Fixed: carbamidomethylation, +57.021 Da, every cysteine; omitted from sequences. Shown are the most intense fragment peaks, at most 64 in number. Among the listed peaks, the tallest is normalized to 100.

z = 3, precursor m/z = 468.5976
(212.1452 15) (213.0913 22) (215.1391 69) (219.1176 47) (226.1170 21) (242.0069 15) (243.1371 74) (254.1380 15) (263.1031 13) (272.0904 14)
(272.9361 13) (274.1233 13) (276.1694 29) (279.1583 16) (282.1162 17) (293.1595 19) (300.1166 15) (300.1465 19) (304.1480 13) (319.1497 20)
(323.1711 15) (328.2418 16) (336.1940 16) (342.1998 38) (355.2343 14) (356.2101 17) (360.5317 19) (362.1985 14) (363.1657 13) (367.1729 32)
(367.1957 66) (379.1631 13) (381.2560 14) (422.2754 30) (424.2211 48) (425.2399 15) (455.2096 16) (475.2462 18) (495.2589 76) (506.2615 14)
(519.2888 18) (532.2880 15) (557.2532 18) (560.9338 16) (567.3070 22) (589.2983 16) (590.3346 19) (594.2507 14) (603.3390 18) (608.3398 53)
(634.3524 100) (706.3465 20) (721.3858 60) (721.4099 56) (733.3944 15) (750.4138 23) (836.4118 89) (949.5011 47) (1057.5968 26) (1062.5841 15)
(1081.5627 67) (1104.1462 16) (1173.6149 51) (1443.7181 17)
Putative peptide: VLELLDSPDFKK 0.99
Theoretical neutral mass: 1402.7708 Da | Explained intensity: 27% | Backbone bonds with an ion: 6 of 11 | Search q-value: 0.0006 | Order not fixed by the main ion series: V1-E3, P8-D9, F10-K12
Assignments: y5 (634.3524), y7 (836.4118), y6 (721.3858), y10-H2O (1173.6149), y8 (949.5011), b3 (342.1998), y3 (422.2754), y8 2+ (475.2462), y4-H2O (519.2888), internal-DSP (300.1166), y9 (1062.5841)

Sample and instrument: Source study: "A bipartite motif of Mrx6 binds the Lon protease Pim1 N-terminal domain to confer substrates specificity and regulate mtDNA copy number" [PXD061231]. Organism(s): Saccharomyces cerevisiae. Sample conditions: material: mitochondria. Protease: trypsin. Analysis was carried out on impact II. The peak lists were processed by MaxQuant, which moves fragments of known charge to their 1+ m/z.